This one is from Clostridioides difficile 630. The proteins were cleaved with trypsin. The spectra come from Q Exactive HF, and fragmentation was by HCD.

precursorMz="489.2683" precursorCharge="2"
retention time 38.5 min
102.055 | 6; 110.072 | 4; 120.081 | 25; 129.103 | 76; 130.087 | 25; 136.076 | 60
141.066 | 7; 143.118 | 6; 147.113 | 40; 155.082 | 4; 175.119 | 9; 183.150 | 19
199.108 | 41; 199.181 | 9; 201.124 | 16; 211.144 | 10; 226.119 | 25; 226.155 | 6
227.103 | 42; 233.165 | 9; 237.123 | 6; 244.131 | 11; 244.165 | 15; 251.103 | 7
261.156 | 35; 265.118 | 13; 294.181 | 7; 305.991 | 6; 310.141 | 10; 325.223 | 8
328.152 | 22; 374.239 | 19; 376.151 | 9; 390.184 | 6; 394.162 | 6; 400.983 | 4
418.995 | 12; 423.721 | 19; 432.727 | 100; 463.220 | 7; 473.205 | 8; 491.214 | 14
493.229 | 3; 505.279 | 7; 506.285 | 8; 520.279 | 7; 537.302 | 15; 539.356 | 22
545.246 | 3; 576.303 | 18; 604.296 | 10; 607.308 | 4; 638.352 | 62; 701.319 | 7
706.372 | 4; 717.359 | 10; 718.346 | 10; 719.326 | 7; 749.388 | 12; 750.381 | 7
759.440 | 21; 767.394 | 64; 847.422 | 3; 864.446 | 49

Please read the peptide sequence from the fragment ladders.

The 2+ precursor ion, m/z 489.2683, has neutral mass 976.522 Da.

y series (read from the C-terminus; start 19.018, water plus a proton):
y1 147.113: +128.095 = K
y2 261.156: +114.043 = N
y3 374.239: +113.083 = L/I
y4 537.302: +163.063 = Y
y5 638.352: +101.050 = T
y6 767.394: +129.042 = E
y7 864.446: +97.052 = P
End of the y ladder to MH+: 113.08 = L/I

b ladder, read from the N-terminal end, beginning with a proton (1.007):
b2 211.144: +210.137 = maybe L/I + P; order not shown
b 604.296: +393.152 = a gap, not read here
From: last b ion; to: whole peptide (MH+ - H2O); difference: 355.22 = a gap, not read here

This spectrum was matched to LPETYLNK, which has a computed mass of 976.523 Da. Caveat: nothing in these steps tells L from I.

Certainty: 99%
Annotation: immonium E = 102.055; y1-H2O+ = 129.103; y1-NH3+ = 130.087; immonium Y = 136.076; y1+ = 147.113; a2+ = 183.150; int PE-CO = 199.108; b2+ = 211.144; int PE = 227.103; int TY-CO = 237.123; y2-NH3+ = 244.131; y2+ = 261.156; int TY = 265.118; int PET-H2O = 310.141; int PET = 328.152; y3+ = 374.239; int ETY-H2O = 376.151; int ETY = 394.162; y7-H2O++ = 423.721; y7++ = 432.727; int PETY = 491.214; y4-NH3+ = 520.279; y4+ = 537.302; a5+ = 576.303; b5+ = 604.296; y5+ = 638.352; y6-H2O+ = 749.388; y6+ = 767.394; y7-NH3+ = 847.422; y7+ = 864.446